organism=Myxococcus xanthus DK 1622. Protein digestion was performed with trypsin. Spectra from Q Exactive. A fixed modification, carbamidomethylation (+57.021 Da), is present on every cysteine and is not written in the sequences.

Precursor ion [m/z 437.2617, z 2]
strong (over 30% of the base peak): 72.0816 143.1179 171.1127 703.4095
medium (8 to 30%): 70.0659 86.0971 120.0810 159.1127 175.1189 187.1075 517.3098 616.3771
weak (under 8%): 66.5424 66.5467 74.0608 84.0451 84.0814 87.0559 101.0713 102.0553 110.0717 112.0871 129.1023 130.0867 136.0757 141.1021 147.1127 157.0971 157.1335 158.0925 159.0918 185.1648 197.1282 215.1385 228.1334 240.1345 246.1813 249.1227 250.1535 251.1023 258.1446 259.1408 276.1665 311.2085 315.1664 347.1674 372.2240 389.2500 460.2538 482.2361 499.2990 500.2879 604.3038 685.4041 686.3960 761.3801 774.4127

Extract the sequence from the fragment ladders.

For the precursor at m/z 437.2617 in charge state 2+, the neutral mass is 872.509 Da.

Reading the y ions from the C-terminus, with water plus a proton (19.018) as the start:
y1 175.1189: +156.1011 = R
y2 276.1665: +101.0476 = T
y3 389.2500: +113.0835 = L/I
y4 517.3098: +128.0598 = Q
y5 616.3771: +99.0673 = V
y6 703.4095: +87.0324 = S
How far from the last y ion to MH+? 170.11 = possibly A + V, or G + L/I

b series, N-terminal end first, starting from the mass of a proton (1.007):
b2 171.1127: +170.1054 = possibly A + V, or G + L/I
b3 258.1446: +87.0319 = S

Result: [170.1054 Da]SVQLTR, incomplete where a mass is shown. Read L as L or I.

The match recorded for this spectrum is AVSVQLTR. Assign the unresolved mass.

Gap 170.1054 -> AV (170.106)
Calculated mass 872.508 Da; observed 872.509 Da.

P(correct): 0.99
Ion assignments:
imm. V: 72.0816
imm. T: 74.0608
imm. Q-NH3: 84.0451
imm. L/I: 86.0971
imm. Q: 101.0713
imm. R-NH3: 112.0871
a2: 143.1179
y1-NH3: 158.0925
VS-CO internal: 159.1127
b2: 171.1127
y1: 175.1189
VS internal: 187.1075
LT-H2O internal: 197.1282
LT internal: 215.1385
VQ internal: 228.1334
b3-H2O: 240.1345
y4-H2O²⁺: 250.1535
b3: 258.1446
y2-NH3: 259.1408
y2: 276.1665
SVQ internal: 315.1664
y3-NH3: 372.2240
y3: 389.2500
y4-H2O: 499.2990
y4: 517.3098
y5: 616.3771
y6-H2O: 685.4041
y6: 703.4095